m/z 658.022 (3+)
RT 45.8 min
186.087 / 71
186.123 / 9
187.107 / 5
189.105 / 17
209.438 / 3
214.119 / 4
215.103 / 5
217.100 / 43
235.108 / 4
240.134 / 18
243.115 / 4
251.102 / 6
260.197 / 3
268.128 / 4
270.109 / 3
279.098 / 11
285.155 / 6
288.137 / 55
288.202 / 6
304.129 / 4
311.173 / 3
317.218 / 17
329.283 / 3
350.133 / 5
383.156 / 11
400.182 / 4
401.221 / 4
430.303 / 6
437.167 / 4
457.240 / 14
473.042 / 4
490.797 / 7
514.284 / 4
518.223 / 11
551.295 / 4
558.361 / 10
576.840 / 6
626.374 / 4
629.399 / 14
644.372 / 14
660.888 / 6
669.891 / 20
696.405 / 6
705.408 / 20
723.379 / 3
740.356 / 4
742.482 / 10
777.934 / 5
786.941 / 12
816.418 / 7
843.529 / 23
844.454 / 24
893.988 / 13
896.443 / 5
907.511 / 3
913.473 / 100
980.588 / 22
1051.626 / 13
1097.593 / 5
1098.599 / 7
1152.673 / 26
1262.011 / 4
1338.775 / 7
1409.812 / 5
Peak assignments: 186.087 b2 | 186.123 int(NV-28) | 187.107 int(SV) | 214.119 int(NV) | 215.103 int(VD) | 235.108 int(YA) | 251.102 int(DY-28) | 260.197 y2 | 268.128 b3-17 | 279.098 int(DY) | 285.155 b3 | 317.218 y3 | 350.133 int(DYA) | 383.156 b4-17 | 400.182 b4 | 430.303 y4 | 437.167 int(DYAS) | 490.797 y10^2 | 558.361 y6 | 576.840 y12^2 | 626.374 y13^2 | 629.399 y7 | 660.888 y14-18^2 | 669.891 y14^2 | 696.405 y15-18^2 | 705.408 y15^2 | 742.482 y8 | 777.934 y16-18^2 | 786.941 y16^2 | 843.529 y9 | 844.454 y17^2 | 893.988 y18^2 | 913.473 b19^2 | 980.588 y10 | 1051.626 y11 | 1152.673 y12 | 1338.775 y14 | 1409.812 y15
Candidate: ANVDYASVTAHTIAGAIGIK [99%]
Elemental formula: C87H142N24O28; Monoisotopic mass: 1971.0425 Da; Matched intensity: 68%; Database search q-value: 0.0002; Protein's organism: Chlorobaculum tepidum; Neutral mass: 1971.044 Da

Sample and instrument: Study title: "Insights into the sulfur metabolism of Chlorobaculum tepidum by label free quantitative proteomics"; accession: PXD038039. Sample species: Chlorobaculum tepidum TLS. Experimental condition: material: extracellular sulfur globules; time: 20 hours post incubation. The sample was digested using trypsin. Dissociation method: HCD.